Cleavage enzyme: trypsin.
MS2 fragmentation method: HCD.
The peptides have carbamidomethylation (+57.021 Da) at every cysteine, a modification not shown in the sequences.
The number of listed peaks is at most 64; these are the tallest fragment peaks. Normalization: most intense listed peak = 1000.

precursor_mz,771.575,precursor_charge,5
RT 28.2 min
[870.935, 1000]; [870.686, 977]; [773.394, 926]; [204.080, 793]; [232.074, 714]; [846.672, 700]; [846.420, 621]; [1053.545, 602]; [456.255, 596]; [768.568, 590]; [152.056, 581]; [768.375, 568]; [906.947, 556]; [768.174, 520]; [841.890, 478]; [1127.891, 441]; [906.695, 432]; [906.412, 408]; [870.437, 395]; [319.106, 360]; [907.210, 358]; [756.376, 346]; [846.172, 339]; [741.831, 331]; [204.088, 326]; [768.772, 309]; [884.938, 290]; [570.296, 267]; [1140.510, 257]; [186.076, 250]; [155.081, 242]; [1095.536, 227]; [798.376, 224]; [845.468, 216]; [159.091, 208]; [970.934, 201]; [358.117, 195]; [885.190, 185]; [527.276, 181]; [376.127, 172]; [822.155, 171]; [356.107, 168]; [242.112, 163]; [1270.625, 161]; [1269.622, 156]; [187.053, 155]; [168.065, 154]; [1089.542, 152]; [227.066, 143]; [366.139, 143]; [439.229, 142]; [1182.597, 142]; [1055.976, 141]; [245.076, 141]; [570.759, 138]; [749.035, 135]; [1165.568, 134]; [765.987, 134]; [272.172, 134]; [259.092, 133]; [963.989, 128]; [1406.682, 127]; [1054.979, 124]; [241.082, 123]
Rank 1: CASGPPPNSPRPGPPPSTSSPHLTAHSEPSLWNPPSR
ID confidence: probable
Share of listed intensity explained: 37% | Bonds covered: 12 of 36 | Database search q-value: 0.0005 | Stretches of unproven order: C1-A2, P6-H22, L23-A25, P29-L31, P34-R37
Fragment assignments:
159.091: imm. W
204.080: a2
232.074: b2
242.112: internal SGP
319.106: b3
358.117: b4-H2O
376.127: b4
439.229: y4-NH3
456.255: y4
527.276: y9++
570.296: y5
756.376: y6
768.174: precursor-NH3^5
768.375: precursor-NH3^5 13C
846.420: y15++
1053.545: y9
1127.891: y32+++
1165.568: y10-NH3
1182.597: y10
1269.622: y11
1270.625: y11 13C
1406.682: y12